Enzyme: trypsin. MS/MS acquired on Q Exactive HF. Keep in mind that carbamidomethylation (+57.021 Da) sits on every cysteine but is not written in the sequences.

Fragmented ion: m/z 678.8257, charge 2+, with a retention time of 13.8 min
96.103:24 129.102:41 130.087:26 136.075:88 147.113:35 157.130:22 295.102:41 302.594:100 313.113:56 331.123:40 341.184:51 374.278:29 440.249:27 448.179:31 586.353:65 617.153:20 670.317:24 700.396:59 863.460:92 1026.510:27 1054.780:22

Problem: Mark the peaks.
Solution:
| m/z | ion |
|---|---|
| 129.10 | y1-18 |
| 130.09 | y1-17 |
| 136.08 | imm(Y) |
| 147.11 | y1 |
| 313.11 | b3-18 |
| 331.12 | b3 |
| 374.28 | y3 |
| 440.25 | internal PDKV |
| 586.35 | y5 |
| 670.32 | precursor-17^2+ |
| 700.40 | y6 |
| 863.46 | y7 |
| 1026.51 | y8 |

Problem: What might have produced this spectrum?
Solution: ESNYYNPDKVK
Match confidence: confident, 99%